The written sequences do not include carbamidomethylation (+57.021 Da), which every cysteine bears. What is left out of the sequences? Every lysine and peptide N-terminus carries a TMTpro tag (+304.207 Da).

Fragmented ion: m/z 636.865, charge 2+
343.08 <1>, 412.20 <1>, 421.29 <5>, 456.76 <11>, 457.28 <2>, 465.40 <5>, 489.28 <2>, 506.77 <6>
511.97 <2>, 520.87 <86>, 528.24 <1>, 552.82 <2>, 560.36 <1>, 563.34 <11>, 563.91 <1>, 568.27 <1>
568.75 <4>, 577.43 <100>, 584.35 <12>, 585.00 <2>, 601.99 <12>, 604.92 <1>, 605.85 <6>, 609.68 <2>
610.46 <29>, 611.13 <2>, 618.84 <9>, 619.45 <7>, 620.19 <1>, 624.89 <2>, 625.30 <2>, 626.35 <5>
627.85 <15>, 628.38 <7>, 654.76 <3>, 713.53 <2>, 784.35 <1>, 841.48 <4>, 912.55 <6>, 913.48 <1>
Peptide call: ALHSQAQLT
Estimated probability: 0.99
Modifications: only the fixed ones
Chemical formula: C49[13C]7H94N14[15N]2O17
Share of listed intensity explained: 61%
Taxon: Streptomyces formicae
Cleavage: one end was not made by the enzyme
Assignments: 456.76 (b6²⁺), 520.87 (b7²⁺), 577.43 (b8²⁺), 626.35 (b3), 627.85 (prec-H2O²⁺), 713.53 (b4), 841.48 (b5), 912.55 (b6), 913.48 (b6 iso1)

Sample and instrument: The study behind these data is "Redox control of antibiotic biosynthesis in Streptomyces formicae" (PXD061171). Species: Streptomyces formicae. Recorded for this sample: material: whole-cell biomass; medium: SFM agar; time: 5 days growth. Digestion enzyme: trypsin. The mass spectrometer used was Orbitrap Eclipse, with CID as the fragmentation method. Fragments were measured at unit resolution, so match them within 0.5 m/z.